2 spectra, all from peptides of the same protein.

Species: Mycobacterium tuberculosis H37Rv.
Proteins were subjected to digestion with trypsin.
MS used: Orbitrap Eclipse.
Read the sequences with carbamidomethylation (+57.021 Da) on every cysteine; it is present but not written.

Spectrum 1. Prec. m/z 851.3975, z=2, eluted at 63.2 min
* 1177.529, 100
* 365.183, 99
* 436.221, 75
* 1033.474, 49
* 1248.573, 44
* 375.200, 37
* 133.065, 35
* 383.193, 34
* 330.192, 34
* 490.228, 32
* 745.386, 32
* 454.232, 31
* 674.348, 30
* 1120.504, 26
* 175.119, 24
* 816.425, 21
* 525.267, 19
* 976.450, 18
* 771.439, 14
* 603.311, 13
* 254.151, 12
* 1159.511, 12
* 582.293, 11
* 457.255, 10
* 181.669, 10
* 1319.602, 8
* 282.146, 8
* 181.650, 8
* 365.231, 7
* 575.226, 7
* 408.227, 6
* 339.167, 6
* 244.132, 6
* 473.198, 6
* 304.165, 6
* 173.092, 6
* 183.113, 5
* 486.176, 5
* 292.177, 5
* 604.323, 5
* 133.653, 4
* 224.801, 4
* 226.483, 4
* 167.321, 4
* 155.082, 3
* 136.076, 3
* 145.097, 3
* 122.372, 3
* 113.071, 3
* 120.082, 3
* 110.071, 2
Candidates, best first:
  [Gln->pyro-Glu]-QAVTAAGSGCAAAIDAER [99%]
Peak labels: 145.097 [int TA-CO], 155.082 [a2], 173.092 [int TA], 175.119 [y1], 244.132 [int TAA], 254.151 [a3], 282.146 [b3], 304.165 [y2], 365.183 [b4-H2O], 375.200 [y3], 383.193 [b4], 436.221 [b5-H2O], 454.232 [b5], 473.198 [y4-NH3], 490.228 [y4], 525.267 [b6], 582.293 [b7], 603.311 [y5], 674.348 [y6], 745.386 [y7], 816.425 [y8], 976.450 [y9], 1033.474 [y10], 1120.504 [y11], 1159.511 [y12-H2O], 1177.529 [y12], 1248.573 [y13], 1319.602 [y14]

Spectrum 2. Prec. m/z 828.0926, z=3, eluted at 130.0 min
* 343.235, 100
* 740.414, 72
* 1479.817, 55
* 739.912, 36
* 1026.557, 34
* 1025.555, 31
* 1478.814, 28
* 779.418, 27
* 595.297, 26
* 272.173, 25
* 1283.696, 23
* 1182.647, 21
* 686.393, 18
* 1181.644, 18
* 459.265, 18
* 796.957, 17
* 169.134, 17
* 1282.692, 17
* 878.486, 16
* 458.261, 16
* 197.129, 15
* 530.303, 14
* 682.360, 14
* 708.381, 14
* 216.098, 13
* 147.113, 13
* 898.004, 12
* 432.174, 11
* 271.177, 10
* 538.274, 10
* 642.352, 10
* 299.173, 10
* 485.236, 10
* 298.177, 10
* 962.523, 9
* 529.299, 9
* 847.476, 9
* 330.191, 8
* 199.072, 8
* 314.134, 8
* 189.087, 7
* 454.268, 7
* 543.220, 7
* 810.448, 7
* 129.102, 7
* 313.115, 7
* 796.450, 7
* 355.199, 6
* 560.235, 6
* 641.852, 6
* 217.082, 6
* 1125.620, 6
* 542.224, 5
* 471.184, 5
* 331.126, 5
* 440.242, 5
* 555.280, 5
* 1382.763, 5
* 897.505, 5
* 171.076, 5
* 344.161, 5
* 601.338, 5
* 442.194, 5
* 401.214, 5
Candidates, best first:
  DTNTGAETTLPVTGVFVAIGHEPR [99%]
Peak labels: 189.087 [a2], 199.072 [b2-H2O], 217.082 [b2], 272.173 [y2], 298.177 [int PVT], 313.115 [b3-H2O], 331.126 [b3], 355.199 [int PVTG], 401.214 [y3], 432.174 [b4], 454.268 [int PVTGV], 471.184 [b5-H2O], 538.274 [y4], 542.224 [b6-H2O], 560.235 [b6], 595.297 [y5], 601.338 [int PVTGVF], 641.852 [y12++], 708.381 [y6], 739.912 [y14++], 779.418 [y7], 796.450 [y15++], 878.486 [y8], 897.505 [y17++], 1025.555 [y9], 1026.557 [y9 isotope], 1181.644 [y11], 1182.647 [y11 isotope], 1282.692 [y12], 1283.696 [y12 isotope], 1478.814 [y14]

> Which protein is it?
Thioredoxin reductase (trxB, P9WHH1).

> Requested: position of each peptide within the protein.
DTNTGAETTLPVTGVFVAIGHEPR (230-253), QAVTAAGSGCAAAIDAER (296-313).

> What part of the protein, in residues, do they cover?
42 of 335 residues, which is 13%.